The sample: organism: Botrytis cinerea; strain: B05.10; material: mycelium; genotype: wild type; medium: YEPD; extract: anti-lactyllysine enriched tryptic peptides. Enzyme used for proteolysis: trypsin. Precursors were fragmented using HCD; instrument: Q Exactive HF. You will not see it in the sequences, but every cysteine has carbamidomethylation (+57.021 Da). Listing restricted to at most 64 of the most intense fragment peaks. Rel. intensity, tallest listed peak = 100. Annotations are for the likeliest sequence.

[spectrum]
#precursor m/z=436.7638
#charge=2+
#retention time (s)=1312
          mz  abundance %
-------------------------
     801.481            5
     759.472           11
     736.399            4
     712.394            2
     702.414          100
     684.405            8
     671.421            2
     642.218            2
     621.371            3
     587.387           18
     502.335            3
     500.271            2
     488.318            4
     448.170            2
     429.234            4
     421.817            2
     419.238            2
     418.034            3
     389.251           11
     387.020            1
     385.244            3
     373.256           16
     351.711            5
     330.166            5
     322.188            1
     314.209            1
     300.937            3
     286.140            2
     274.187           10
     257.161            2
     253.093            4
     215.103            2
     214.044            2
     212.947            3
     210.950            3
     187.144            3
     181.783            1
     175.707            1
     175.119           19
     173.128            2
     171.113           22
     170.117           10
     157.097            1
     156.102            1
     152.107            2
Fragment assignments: y1 +R 175.119; y2 +V 274.187; y3 +V 373.256; y4 +K[hydroxyisobutyryl] 587.387; y5 +D 702.414; y5^2 351.711; y6 +V 801.481; b2 +AV 171.113; b3 +D 286.140; b4 +K[hydroxyisobutyryl] 500.271; y2-NH3 257.161; y5-H2O 684.405; VD internal 215.103; K[hydroxyisobutyryl]V internal 314.209; DK[hydroxyisobutyryl] internal 330.166; VDK[hydroxyisobutyryl] internal 429.234
Matches:
1) AVDK[hydroxyisobutyryl]VVR: high
Mods: hydroxyisobutyrylation on K4; Theoretical neutral mass: 871.5127 Da; Bonds covered: 6 of 6; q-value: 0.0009; Residues the ladder does not order: none